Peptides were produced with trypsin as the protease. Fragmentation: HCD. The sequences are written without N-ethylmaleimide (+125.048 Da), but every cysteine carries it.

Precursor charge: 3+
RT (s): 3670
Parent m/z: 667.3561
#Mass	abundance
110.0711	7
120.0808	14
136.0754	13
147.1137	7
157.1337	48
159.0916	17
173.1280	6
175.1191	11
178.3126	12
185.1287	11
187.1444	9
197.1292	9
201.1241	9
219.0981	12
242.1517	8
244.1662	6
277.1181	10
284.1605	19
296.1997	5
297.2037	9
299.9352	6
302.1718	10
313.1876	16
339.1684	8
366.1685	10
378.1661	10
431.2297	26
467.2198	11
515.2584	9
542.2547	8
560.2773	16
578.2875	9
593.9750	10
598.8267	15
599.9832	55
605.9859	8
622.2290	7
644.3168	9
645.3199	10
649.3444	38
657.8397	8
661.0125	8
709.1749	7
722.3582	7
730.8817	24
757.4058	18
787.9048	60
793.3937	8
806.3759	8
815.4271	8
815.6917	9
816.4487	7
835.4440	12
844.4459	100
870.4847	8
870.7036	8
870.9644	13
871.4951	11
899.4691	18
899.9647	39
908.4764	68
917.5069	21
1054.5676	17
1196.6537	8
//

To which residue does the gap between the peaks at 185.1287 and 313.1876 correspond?
Between the peaks lies a gap of 128.0589, matching glutamine (Q), for which the residue mass is 128.0586.

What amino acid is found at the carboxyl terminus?
Arginine (R).

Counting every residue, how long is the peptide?
18 residues.

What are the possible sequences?
AIQLNYTAAHTSLEQAIR (0.99)

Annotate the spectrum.
175.1191 is y1; 816.4487 is y7; 917.5069 is y8; 1054.5676 is y9; 1196.6537 is y11; 598.8267 is y11 2+; 649.3444 is y12 2+; 730.8817 is y13 2+; 787.9048 is y14 2+; 844.4459 is y15 2+; 908.4764 is y16 2+; 605.9859 is y16 3+; 185.1287 is b2; 313.1876 is b3; 722.3582 is y13-NH3 2+; 835.4440 is y15-H2O 2+; 899.4691 is y16-H2O 2+; 899.9647 is y16-NH3 2+; 157.1337 is a2; 173.1280 is SL-CO internal; 201.1241 is SL internal; 242.1517 is IQ internal; 284.1605 is TSL-H2O internal; 302.1718 is TSL internal; 110.0711 is H immonium; 136.0754 is Y immonium